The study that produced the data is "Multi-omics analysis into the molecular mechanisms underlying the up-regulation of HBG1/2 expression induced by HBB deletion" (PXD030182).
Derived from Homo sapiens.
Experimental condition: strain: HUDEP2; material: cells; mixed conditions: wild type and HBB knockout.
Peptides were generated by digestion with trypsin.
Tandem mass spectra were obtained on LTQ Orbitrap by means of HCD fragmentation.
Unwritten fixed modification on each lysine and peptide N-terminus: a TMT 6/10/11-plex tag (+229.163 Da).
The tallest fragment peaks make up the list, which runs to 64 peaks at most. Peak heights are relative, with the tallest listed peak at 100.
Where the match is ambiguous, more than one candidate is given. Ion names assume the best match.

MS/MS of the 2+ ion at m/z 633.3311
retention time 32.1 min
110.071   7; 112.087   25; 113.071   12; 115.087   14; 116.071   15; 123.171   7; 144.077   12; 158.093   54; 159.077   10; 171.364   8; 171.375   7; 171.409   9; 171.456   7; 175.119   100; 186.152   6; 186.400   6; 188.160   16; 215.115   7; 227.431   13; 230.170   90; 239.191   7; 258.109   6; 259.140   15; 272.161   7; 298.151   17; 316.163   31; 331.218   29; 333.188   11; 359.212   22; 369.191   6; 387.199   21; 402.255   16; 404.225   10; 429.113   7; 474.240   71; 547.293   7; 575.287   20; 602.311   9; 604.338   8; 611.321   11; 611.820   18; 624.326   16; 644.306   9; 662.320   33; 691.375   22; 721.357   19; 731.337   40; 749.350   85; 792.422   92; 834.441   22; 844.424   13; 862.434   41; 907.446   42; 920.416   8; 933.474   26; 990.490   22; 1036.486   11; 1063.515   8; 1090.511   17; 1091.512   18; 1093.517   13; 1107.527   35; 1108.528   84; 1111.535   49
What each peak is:
| m/z | ion |
|---|---|
| 175.119 | y1 |
| 333.188 | y3 |
| 404.225 | y4 |
| 604.338 | y6 |
| 691.375 | y7 |
| 792.422 | y8 |
| 907.446 | y9 |
| 359.212 | b1 |
| 474.240 | b2 |
| 575.287 | b3 |
| 662.320 | b4 |
| 749.350 | b5 |
| 862.434 | b6 |
| 933.474 | b7 |
| 990.490 | b8 |
| 158.093 | y1-17 |
| 259.140 | y2-17 |
| 316.163 | y3-17 |
| 387.199 | y4-17 |
| 644.306 | b4-18 |
| 731.337 | b5-18 |
| 844.424 | b6-18 |
| 331.218 | a1 |
| 547.293 | a3 |
| 721.357 | a5 |
| 834.441 | a6 |
| 624.326 | prec-18^2 |
| 159.077 | int. GT |
| 272.161 | int. SLA |
| 112.087 | immonium R-17 |
| 230.170 | intact tag |
Peptide: EDTSSLAGTR, probability 0.99
PTMs: only the fixed ones | Molecular formula: C48[13C]4H89N14[15N]O21 | Calculated monoisotopic mass: 1264.6462 Da | Precursor mass error: +1.1 ppm | Explained intensity: 68% | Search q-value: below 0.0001 | Protein match: Bromo adjacent homology domain-containing 1 protein (BAHD1, Q8TBE0) | Position in protein: 135-144 | Precursor neutral mass: 1264.648 Da | Order taken from the database: none